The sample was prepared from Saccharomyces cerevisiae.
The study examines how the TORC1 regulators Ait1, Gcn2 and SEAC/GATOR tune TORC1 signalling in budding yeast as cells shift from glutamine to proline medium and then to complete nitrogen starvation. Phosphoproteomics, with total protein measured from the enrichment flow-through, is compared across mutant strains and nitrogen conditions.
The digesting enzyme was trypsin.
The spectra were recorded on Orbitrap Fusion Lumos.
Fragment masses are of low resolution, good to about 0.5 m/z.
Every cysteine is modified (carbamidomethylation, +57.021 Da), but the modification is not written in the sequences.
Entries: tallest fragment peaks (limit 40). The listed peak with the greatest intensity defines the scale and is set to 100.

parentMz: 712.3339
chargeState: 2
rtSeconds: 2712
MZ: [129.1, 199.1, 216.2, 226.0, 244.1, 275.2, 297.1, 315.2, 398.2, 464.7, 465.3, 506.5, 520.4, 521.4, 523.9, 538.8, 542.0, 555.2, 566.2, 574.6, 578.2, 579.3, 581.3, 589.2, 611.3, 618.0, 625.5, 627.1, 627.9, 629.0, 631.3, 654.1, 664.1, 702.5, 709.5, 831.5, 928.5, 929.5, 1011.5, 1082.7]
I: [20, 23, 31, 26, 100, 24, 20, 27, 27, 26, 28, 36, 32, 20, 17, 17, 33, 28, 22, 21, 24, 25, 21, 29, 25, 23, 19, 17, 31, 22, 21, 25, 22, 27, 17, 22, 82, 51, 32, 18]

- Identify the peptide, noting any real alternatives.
  NEAT(ph)PEAEQVKK
Confidence: high

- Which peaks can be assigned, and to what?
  [(129.1, "y1-H2O"), (216.2, "a2"), (226.0, "b2-H2O"), (244.1, "b2"), (275.2, "y2"), (297.1, "b3-H2O"), (315.2, "b3"), (398.2, "b4-H3PO4"), (506.5, "y9-H3PO4^2"), (542.0, "y10-H3PO4^2"), (555.2, "y9^2"), (631.3, "y5"), (702.5, "y6"), (831.5, "y7"), (928.5, "y8"), (929.5, "y8 13C"), (1011.5, "y9-H3PO4"), (1082.7, "y10-H3PO4")]

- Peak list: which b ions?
  b2 and b3.

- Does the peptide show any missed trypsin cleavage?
  1 found, after K11.

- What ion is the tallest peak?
  Ion: b2. m/z: 244.1. Corresponds to the first 2 residues (NE), charge 1+.